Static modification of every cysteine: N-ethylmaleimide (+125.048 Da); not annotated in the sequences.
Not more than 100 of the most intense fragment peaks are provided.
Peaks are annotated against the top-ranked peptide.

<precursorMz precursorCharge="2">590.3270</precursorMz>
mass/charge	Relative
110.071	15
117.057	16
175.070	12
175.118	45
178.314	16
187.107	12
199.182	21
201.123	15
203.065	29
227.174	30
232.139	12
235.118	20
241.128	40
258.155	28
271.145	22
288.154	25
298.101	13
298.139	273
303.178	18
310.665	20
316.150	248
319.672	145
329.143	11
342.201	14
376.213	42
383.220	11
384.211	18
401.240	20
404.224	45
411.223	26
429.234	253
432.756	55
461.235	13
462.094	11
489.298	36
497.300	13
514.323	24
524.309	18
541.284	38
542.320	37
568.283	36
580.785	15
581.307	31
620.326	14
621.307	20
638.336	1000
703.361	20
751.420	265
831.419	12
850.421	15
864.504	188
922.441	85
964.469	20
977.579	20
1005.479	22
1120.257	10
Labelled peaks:
ion	m/z
y1	175.118
y2	232.139
y3	303.178
y4	404.224
y5	541.284
y5²⁺	271.145
y6	638.336
y6²⁺	319.672
y7	751.420
y7²⁺	376.213
y8	864.504
y8²⁺	432.756
y9	977.579
y9²⁺	489.298
b2	203.065
b3	316.150
b4	429.234
b5	542.320
y6-H2O	620.326
y6-NH3	621.307
y6-H2O²⁺	310.665
b3-H2O	298.139
b4-H2O	411.223
b5-H2O	524.309
a2	175.070
a3	288.154
a4	401.240
a5	514.323
int IL-CO	199.182
int SI	201.123
int IL	227.174
int PH	235.118
imm(H)	110.071
Call: N[Deamidated]SILLPHTAGR
Confidence in the match: secure, 98%
Modifications: deamidation on N1
Formula: C51H86N16O16
Monoisotopic mass: 1178.6408 Da
Share of listed intensity explained: 86%
Bonds covered: 9 of 10
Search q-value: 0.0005
Precursor neutral mass: 1178.639 Da
Residues whose order the peaks leave open: N1-S2

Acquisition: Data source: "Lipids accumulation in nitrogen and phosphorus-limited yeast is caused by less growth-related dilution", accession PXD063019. The study covers Yarrowia lipolytica and Rhodotorula toruloides. Experimental condition: strain: IFO0880; material: cells; method: label-free data-dependent acquisition, Orbitrap Fusion Lumos. Digestion enzyme: trypsin. Fragmented by HCD.